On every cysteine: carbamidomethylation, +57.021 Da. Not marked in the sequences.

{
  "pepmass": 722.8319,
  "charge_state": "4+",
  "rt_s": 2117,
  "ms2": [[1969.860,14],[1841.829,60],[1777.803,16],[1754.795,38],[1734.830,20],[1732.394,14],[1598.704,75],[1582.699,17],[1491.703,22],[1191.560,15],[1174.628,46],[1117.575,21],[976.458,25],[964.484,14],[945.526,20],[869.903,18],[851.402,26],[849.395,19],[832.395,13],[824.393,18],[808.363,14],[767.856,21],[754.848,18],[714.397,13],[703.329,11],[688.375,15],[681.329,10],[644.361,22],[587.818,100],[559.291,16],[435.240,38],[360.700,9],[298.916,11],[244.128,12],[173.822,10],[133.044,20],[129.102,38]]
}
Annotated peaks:
m/z 435.240: y3 +CKK
m/z 945.526: y9
m/z 1117.575: y11 +GD
m/z 559.291: y11²⁺
m/z 1598.704: y15
m/z 849.395: y16²⁺ +V
m/z 1754.795: y17 +G
m/z 1841.829: y18 +S
m/z 688.375: b6
m/z 976.458: b9 +CAG
m/z 1191.560: b12 +ASG
m/z 129.102: y1-H2O
m/z 244.128: internal KD
m/z 133.044: C(cam) immonium
Putative peptide: IKDAM[Oxidation]ICAGASGVSSCM[Oxidation]GDSGGPLVCKK
Conf.: strong, 90%
Mods: oxidation on M5 and oxidation on M17 | Chemical formula: C115H198N34O42S5 | Precursor mass error: -0.7 ppm | Backbone bonds with an ion: 9 of 27 | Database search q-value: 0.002 | Observed mass: 2887.298 Da

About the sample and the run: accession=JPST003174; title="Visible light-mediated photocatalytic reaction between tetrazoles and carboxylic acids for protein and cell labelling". Proteolysis was carried out with trypsin. The fragments were produced by HCD.